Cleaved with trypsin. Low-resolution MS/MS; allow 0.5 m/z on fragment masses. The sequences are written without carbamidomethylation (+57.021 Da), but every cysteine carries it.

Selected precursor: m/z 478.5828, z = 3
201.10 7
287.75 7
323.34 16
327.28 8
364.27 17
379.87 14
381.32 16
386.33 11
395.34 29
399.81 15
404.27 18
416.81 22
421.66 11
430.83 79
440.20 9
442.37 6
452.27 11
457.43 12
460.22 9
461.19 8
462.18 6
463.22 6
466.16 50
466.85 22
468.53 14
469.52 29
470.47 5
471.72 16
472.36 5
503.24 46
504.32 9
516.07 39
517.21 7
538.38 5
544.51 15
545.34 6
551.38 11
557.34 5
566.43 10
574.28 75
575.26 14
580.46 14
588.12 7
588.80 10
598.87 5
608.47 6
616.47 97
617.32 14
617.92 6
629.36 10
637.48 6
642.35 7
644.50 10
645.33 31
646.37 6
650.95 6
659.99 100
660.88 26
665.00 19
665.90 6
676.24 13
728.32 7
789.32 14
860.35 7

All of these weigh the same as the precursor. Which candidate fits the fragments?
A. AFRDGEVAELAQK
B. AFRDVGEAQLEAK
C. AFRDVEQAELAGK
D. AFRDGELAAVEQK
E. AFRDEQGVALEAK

D fits best.

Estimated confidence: firm, 99%
Interpreted peaks: 201.10 b2-18 | 287.75 y5^2+ | 323.34 y6^2+ | 379.87 y7^2+ | 386.33 b7-18^2+ | 395.34 b7^2+ | 404.27 y3 | 421.66 b8-18^2+ | 430.83 b8^2+ | 457.43 b9-18^2+ | 466.16 b9^2+ | 503.24 y4 | 504.32 y4 M+1 | 516.07 b10^2+ | 557.34 y5-17 | 574.28 y5 | 575.26 y5 M+1 | 580.46 b11^2+ | 608.47 y11^2+ | 644.50 b12^2+ | 645.33 y6 | 646.37 y6 M+1 | 676.24 b6 | 789.32 b7 | 860.35 b8